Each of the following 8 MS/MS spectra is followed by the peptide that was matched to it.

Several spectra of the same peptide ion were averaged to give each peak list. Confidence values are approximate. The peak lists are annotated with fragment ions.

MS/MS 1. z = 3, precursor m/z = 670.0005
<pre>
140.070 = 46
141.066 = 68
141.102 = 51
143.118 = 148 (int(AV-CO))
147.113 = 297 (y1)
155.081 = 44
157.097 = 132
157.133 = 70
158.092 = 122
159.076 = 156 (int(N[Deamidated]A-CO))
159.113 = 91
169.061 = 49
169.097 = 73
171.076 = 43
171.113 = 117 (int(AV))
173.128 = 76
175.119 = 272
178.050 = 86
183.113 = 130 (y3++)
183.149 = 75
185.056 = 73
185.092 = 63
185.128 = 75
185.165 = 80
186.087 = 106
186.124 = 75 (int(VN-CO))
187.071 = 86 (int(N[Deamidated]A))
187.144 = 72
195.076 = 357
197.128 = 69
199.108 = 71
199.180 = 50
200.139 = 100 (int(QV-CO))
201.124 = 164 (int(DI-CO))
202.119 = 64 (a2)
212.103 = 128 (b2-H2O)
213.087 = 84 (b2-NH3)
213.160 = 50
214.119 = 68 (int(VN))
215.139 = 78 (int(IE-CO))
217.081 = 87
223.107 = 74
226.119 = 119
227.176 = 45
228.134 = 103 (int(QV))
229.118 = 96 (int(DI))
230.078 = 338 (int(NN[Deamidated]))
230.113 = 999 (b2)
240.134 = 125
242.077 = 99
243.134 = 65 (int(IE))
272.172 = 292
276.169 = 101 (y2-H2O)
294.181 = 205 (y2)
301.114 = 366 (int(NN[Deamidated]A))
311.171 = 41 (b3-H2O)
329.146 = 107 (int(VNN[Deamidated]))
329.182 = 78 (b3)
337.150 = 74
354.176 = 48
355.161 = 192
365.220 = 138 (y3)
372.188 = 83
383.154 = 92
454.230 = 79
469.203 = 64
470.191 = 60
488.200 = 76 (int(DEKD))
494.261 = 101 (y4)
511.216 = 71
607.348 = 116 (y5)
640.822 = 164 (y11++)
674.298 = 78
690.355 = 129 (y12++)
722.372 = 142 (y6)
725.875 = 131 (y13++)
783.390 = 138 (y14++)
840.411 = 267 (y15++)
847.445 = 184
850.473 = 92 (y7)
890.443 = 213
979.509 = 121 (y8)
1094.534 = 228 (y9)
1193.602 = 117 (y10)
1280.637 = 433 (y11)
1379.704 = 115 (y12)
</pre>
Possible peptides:
- TQVNN[Deamidated]AVSVDEKDIEAFK, 90%
- TQVN[Deamidated]NAVSVDEKDIEAFK, 10%
Chemical formula: C86H138N22O33
Explained intensity: 60%
Residues whose order the peaks leave open: T1-Q2

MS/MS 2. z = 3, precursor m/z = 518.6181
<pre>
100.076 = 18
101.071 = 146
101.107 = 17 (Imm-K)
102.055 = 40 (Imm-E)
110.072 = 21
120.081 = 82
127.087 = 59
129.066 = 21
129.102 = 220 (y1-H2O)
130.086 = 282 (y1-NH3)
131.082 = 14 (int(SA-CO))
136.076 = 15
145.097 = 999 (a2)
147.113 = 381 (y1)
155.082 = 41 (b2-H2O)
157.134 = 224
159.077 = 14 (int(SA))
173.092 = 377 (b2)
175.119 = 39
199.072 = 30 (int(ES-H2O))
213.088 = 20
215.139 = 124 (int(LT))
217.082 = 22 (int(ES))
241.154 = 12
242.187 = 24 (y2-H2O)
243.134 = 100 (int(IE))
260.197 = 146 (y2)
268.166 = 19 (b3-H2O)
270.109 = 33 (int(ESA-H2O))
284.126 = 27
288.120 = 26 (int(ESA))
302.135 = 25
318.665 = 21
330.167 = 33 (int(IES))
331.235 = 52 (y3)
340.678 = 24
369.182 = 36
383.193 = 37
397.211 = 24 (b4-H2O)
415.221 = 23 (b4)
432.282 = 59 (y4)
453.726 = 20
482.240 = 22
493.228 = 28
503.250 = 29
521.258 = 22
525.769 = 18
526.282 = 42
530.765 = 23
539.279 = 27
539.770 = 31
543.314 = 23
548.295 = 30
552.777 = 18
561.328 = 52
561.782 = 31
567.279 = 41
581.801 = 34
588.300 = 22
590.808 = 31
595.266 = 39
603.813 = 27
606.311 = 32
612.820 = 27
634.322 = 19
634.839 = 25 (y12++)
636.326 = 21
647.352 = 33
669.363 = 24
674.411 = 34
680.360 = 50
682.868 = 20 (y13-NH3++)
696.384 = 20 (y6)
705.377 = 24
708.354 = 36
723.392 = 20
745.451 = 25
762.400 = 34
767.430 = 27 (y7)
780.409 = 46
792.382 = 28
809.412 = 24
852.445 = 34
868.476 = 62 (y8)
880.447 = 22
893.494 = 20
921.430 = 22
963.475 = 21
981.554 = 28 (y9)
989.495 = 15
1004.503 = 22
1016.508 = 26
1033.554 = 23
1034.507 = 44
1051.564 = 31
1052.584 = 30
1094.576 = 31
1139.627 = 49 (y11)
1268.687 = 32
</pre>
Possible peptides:
- TAIESALTALETALK with a sodium ion in place of a proton (+21.982 Da); the site is not settled, 99%

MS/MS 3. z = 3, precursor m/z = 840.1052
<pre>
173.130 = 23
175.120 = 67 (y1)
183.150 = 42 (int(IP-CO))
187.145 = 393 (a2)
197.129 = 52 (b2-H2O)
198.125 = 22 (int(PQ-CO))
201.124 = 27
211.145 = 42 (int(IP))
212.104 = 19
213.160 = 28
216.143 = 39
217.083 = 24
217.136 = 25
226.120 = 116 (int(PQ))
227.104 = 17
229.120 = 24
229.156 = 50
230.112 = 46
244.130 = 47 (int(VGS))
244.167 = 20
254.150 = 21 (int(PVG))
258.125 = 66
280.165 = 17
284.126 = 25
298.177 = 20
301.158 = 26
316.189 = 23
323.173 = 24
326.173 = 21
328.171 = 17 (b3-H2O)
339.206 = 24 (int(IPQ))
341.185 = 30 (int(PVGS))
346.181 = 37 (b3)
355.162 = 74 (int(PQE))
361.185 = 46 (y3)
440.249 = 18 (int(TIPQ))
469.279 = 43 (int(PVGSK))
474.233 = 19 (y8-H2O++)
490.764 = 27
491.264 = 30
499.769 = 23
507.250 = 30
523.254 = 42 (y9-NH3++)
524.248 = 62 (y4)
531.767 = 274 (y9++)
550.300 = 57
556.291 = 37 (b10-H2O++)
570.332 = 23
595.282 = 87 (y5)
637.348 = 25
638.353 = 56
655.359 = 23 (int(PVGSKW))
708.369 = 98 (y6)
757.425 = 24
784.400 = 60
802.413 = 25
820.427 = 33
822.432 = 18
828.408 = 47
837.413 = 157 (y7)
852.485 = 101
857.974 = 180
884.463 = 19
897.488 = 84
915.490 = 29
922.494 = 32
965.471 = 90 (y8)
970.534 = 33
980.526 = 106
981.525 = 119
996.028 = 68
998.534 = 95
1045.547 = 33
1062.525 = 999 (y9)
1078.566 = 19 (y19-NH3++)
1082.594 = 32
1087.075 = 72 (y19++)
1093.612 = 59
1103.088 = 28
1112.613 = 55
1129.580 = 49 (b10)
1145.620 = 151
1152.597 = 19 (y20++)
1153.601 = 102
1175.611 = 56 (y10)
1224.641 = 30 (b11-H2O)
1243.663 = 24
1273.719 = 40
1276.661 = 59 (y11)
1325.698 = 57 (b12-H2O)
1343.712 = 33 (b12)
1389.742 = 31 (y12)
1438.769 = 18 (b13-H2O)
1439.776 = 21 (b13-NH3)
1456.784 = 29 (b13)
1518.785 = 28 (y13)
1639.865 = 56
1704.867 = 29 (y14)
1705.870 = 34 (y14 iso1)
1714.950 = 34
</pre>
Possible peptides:
- TLMPVGSKWELTIPQELAYGER, 99%
Chemical formula: C114H180N28O34S
Explained intensity: 59%
Residues whose order the peaks leave open: T1-L2, P4-K8, G20-E21

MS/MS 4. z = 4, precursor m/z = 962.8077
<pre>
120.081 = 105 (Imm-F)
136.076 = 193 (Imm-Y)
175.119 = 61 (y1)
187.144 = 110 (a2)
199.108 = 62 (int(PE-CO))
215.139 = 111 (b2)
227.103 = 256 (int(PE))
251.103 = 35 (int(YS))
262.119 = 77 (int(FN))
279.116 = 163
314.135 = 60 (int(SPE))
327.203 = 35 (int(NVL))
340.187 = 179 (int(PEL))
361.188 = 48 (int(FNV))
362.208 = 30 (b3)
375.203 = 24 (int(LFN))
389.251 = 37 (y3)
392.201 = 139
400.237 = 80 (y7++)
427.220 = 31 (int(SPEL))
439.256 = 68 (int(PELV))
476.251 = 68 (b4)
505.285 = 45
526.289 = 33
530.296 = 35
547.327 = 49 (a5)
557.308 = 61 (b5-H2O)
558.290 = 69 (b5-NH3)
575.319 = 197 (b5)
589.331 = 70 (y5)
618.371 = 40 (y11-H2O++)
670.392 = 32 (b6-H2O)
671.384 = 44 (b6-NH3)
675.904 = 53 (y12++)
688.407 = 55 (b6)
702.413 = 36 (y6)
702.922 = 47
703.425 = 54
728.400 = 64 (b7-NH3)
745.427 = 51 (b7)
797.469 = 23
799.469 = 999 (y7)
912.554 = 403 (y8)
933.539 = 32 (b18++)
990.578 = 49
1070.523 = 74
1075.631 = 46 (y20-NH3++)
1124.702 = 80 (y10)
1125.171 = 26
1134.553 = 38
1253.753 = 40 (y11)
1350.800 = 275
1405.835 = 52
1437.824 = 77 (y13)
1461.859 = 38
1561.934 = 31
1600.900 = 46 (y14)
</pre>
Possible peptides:
- TLFNVLGPLINPAHPPLALIGVYSPELVLPIAETLR, 99%
Chemical formula: C183H295N43O47
Explained intensity: 79%
Residues whose order the peaks leave open: T1-L2, P8-A18, L19-V22, L27-V28, A32-E33, T34-L35

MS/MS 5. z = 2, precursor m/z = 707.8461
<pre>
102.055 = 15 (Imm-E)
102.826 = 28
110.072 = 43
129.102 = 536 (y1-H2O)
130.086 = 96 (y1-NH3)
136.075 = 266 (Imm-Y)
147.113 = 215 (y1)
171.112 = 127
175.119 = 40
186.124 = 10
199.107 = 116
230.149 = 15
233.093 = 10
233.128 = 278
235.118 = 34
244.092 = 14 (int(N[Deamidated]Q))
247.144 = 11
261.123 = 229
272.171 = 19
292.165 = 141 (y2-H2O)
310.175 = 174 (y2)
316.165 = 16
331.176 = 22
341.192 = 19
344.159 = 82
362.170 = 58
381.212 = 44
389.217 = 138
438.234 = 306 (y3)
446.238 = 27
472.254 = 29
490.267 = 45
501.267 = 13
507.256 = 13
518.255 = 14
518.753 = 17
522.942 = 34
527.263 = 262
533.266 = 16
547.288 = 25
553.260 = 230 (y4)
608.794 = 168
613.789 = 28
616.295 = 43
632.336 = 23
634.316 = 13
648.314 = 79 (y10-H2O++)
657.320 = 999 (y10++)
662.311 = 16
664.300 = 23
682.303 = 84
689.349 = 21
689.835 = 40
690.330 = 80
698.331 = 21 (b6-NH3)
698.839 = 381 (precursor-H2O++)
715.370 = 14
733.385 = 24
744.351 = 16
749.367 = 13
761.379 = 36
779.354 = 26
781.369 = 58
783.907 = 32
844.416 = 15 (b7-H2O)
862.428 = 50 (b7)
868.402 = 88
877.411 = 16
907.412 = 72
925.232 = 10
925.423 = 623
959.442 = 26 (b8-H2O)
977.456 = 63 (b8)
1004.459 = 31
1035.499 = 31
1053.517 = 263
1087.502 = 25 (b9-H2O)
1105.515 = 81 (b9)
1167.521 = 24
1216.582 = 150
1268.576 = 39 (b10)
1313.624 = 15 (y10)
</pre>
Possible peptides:
- TQEDIKFN[Deamidated]QYK, 98%
Chemical formula: C63H95N15O22
Explained intensity: 49%
Residues whose order the peaks leave open: Q2-F7

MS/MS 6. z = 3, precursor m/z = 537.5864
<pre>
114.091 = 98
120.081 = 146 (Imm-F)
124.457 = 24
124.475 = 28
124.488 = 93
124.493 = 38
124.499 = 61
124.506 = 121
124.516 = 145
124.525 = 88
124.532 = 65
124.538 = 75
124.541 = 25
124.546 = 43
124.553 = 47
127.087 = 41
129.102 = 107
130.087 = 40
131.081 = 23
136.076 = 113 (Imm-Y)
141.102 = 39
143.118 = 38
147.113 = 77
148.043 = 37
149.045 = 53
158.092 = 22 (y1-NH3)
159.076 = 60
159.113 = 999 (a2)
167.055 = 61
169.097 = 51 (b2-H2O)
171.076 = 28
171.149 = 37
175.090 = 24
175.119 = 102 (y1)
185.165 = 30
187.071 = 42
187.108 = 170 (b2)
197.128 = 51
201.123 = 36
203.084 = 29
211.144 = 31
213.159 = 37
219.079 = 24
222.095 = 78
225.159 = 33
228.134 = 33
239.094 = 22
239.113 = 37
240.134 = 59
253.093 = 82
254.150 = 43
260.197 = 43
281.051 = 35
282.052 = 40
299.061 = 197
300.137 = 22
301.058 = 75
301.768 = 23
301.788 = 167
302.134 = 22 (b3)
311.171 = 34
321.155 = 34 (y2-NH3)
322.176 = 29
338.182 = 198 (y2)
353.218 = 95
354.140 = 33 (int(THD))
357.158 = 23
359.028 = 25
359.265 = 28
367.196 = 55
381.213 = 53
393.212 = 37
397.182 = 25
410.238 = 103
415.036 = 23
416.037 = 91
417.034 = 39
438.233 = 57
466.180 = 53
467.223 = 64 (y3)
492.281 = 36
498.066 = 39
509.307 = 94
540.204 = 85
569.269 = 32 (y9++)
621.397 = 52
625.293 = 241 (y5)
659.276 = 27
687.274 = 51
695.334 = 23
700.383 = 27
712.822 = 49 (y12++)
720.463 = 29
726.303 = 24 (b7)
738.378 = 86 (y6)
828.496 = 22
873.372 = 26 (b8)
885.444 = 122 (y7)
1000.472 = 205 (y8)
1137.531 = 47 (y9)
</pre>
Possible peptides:
- SVDATHDFLSAEYR, 99%
Chemical formula: C70H103N19O25
Explained intensity: 40%
Residues whose order the peaks leave open: S1-V2, A4-T5, S10-A11

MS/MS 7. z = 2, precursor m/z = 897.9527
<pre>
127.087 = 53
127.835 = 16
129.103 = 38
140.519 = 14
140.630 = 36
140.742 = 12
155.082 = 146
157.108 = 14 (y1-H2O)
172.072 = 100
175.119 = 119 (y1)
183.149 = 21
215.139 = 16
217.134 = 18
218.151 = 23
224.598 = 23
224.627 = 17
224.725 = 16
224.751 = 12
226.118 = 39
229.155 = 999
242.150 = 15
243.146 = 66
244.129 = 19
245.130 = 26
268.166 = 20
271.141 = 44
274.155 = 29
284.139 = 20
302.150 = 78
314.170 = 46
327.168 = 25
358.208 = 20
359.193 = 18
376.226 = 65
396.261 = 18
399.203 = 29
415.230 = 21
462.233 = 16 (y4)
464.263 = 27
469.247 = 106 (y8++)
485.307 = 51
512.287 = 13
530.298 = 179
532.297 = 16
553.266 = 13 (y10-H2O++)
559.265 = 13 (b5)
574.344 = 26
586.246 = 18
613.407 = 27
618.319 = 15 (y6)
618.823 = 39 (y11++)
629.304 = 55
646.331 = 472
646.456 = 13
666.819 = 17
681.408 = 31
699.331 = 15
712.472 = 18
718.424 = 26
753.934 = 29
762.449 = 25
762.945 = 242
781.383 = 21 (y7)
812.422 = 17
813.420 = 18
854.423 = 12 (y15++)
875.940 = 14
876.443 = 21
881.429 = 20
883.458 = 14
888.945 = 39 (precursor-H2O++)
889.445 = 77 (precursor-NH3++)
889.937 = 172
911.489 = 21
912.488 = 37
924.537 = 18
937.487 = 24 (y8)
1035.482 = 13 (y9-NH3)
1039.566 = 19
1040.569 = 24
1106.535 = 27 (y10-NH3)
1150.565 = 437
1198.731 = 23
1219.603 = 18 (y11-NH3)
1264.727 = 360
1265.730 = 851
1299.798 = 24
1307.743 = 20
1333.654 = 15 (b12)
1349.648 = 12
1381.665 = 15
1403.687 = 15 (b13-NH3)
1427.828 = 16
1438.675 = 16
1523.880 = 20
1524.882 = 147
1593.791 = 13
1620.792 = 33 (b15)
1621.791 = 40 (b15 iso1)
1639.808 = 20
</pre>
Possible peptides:
- STLQELADRYGVSAER, 90%
Chemical formula: C75H123N23O28
Explained intensity: 10%
Residues whose order the peaks leave open: T2-E5, L6-D8, G11-V12, S13-E15

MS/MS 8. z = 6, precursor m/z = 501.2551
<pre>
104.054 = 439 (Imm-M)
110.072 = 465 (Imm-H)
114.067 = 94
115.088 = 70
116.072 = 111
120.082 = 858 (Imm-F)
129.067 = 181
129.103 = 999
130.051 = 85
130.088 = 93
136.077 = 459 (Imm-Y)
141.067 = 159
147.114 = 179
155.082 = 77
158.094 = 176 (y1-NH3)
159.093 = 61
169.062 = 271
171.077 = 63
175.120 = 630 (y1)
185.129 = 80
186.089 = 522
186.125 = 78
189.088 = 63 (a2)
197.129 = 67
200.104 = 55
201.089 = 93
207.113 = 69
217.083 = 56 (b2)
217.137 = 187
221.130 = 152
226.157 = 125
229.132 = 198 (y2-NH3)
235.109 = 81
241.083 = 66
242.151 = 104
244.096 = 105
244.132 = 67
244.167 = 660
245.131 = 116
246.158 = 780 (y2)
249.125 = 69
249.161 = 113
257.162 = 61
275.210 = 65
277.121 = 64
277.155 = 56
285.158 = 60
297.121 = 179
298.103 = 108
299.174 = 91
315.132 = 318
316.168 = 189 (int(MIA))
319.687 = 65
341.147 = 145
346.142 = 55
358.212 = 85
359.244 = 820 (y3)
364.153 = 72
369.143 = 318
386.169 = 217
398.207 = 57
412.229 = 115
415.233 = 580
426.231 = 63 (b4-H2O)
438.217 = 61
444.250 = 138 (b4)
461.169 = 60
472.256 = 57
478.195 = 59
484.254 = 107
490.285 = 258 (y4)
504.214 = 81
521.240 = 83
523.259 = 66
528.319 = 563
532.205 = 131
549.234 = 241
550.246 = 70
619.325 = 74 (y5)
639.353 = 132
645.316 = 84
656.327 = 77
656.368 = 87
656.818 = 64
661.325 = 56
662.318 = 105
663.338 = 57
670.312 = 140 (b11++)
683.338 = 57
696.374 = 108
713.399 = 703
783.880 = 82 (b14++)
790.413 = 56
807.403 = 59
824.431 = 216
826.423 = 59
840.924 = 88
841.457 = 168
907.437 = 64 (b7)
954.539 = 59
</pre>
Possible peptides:
- TDKVYYHHTGHIGGIKQATFEEMIAR, 90%
Chemical formula: C134H204N38O39S
Explained intensity: 34%
Residues whose order the peaks leave open: T1-D2, K3-V4, Y5-H7, H8-H11, I12-G14, I15-E21

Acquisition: organism=Escherichia coli. The fragments were produced by HCD.